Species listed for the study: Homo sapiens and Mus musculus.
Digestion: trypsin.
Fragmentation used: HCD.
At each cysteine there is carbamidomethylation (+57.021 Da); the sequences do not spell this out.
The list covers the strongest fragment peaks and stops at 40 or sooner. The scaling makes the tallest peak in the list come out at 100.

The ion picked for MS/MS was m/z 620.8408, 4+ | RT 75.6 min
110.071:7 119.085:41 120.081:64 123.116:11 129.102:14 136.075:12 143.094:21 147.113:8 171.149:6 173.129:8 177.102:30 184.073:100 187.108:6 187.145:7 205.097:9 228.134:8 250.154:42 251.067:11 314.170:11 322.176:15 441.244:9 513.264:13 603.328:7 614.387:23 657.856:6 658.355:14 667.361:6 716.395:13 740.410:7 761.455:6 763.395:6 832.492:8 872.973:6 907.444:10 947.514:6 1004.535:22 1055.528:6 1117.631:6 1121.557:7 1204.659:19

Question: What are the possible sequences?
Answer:
1. GFFATLVDVVVQSLGDAFPELKK (0.99)

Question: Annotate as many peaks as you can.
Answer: immonium F at 120.081; a2 at 177.102; y5 at 614.387; y9 at 1004.535; y11 at 1204.659; y12-17^2+ at 658.355; y1-18 at 129.102; y13^2+ at 716.395; internal VDV at 314.170; b2 at 205.097; y1 at 147.113; y7 at 832.492; y16^2+ at 872.973; y6 at 761.455; y8 at 947.514; y12-18^2+ at 657.856; y10 at 1117.631

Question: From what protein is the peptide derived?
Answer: Alanine--tRNA ligase, cytoplasmic (AARS1, P49588, Homo sapiens), residues 344 to 366 (not unique: other genes encoding it, 1).

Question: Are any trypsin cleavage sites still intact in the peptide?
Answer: After K22; 1 in total.

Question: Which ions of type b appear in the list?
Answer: b2.